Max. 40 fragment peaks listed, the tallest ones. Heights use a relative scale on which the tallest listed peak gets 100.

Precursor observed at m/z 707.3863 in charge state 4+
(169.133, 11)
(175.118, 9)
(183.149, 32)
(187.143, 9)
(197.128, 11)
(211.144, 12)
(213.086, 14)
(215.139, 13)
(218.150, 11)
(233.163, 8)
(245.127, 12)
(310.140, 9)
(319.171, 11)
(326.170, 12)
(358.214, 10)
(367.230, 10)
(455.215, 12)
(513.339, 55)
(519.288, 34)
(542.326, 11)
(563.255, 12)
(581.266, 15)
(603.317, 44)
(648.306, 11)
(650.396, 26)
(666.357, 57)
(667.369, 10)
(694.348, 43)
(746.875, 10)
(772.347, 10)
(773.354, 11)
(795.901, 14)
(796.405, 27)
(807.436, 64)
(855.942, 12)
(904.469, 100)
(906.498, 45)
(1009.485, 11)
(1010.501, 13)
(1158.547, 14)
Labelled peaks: 169.133 [PV-CO internal], 183.149 [LP-CO internal], 197.128 [PV internal], 211.144 [LP internal], 213.086 [PD internal], 218.150 [y2], 310.140 [PPD internal], 326.170 [PDL internal], 367.230 [PVVA internal], 513.339 [y5], 563.255 [b6-H2O], 581.266 [b6], 603.317 [y17+++], 650.396 [y6], 666.357 [a7], 694.348 [b7], 807.436 [b8], 855.942 [y16++], 904.469 [y17++], 906.498 [b9]
Best candidate: ADAHSVLLVLPPDLFSDLMAAHPVVAK (fairly high, 90%)
Molecular formula: C130H208N32O36S
Explained intensity: 70%
Cleavages seen: 9 of 26
Organism: Ruegeria pomeroyi
Order not shown by the fragments: A1-V6, P12-A21, P23-V25, A26-K27

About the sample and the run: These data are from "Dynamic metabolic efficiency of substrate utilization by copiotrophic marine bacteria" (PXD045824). The study's record names Alteromonas macleodii and Ruegeria pomeroyi DSS-3. Recorded for this sample: strain: DSS-3; material: cells; medium: acetate. Proteins were digested with trypsin. MS used: Orbitrap Fusion.